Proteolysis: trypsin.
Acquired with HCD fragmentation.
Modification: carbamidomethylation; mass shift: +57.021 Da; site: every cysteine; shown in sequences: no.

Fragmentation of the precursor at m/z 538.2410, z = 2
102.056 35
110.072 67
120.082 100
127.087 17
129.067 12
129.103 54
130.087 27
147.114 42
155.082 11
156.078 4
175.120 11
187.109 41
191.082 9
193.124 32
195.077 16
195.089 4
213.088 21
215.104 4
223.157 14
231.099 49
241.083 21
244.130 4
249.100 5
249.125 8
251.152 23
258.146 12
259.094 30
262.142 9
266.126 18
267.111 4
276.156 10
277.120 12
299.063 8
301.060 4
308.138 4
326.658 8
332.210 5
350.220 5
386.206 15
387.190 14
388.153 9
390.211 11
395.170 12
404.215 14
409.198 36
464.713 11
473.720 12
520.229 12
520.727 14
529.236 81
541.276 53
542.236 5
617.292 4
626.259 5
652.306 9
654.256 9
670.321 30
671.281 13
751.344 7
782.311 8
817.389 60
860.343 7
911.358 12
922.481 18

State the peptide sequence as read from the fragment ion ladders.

Precursor m/z = 538.2410, charge = 2+, neutral mass = 1074.467 Da.

y ladder from the C-terminus, baseline water + proton = 19.018:
y1 147.114: +128.096 = K
y2 276.156: +129.042 = possibly E
y3 404.215: +128.059 = Q
y4 541.276: +137.061 = H
y5 670.321: +129.045 = E
y6 817.389: +147.068 = F
From the final y ion to the full peptide (MH+): 258.09 = possibly E + E

Partial sequence: <258.09>FEHQ<129.042>K.

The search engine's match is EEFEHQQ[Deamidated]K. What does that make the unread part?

EE accounts for the 258.09 gap (calc. 258.085).
Q[Deamidated] accounts for the 129.042 gap (calc. 129.043).
The peptide's calculated mass is 1074.462 Da.

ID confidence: firm, 99%
Annotation:
102.056,a1
110.072,imm(H)
120.082,imm(F)
129.103,y1-18
130.087,y1-17
147.114,y1
231.099,a2
241.083,b2-18
249.100,EH-18 internal
249.125,EF-28 internal
258.146,y2-18
259.094,b2
266.126,HQ internal
267.111,EH internal
276.156,y2
277.120,EF internal
326.658,y5-18^2+
386.206,y3-18
387.190,y3-17
388.153,b3-18
395.170,EHQ internal
404.215,y3
409.198,y6^2+
464.713,y7-18^2+
473.720,y7^2+
529.236,prec-18^2+
541.276,y4
542.236,FEHQ internal
652.306,y5-18
654.256,b5-18
670.321,y5
782.311,b6-18
817.389,y6
911.358,b7-18